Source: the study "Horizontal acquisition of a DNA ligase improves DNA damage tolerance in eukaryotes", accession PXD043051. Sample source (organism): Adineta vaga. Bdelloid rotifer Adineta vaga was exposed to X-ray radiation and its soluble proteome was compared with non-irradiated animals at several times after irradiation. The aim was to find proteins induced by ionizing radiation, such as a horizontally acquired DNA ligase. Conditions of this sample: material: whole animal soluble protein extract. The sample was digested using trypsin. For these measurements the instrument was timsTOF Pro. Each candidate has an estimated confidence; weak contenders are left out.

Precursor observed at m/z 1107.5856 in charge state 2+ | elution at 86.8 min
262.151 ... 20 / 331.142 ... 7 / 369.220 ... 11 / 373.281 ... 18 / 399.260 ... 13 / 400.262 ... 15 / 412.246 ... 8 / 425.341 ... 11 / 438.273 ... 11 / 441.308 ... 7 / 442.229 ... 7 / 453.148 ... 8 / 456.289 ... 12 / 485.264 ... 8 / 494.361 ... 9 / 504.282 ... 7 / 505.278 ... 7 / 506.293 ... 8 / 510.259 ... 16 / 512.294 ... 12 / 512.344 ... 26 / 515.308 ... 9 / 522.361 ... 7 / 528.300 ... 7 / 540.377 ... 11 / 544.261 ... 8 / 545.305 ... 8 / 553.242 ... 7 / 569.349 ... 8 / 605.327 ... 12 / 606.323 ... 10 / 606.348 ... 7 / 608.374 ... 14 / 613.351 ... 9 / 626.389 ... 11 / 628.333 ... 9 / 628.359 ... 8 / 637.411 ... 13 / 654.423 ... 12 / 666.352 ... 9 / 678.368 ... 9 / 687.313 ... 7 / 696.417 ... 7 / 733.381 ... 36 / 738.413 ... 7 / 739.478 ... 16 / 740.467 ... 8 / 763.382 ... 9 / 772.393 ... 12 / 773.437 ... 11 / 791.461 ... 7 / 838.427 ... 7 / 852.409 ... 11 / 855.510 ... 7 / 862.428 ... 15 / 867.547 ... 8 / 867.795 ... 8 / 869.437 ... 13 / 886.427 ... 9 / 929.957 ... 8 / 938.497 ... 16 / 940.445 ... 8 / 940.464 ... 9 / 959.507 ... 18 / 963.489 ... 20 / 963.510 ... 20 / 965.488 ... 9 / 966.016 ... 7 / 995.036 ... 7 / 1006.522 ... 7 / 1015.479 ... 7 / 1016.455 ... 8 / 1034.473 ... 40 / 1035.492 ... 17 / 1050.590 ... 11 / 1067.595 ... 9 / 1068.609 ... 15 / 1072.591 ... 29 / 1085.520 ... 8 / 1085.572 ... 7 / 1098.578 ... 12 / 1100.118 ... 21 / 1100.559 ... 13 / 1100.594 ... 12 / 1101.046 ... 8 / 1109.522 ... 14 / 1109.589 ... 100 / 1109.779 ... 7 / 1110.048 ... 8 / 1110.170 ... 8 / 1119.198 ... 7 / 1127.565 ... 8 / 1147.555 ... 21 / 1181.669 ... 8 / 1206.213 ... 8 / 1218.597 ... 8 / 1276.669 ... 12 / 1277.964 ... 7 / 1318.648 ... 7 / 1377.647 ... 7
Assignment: ATILLGGLDNVLGDEGATEISR
P(correct): 99%
Formula: C94H160N26O35
Mass error: +1.2 ppm
Matched intensity: 24%
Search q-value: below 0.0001
Precursor neutral mass: 2213.157 Da
Interpreted peaks: y10+ (1034.473); y7+ (733.381); b5+ (512.344); y11+ (1147.555); y2+ (262.151); b8+ (739.478); y8+ (862.428); b7-H2O+ (608.374); b4+ (399.260); precursor-H2O++ (1098.578); y5+ (605.327); b11-NH3+ (1050.590); b7+ (626.389); b11+ (1067.595); y10-H2O+ (1016.455); y4+ (504.282); internal TILL (441.308); internal LDNV (442.229)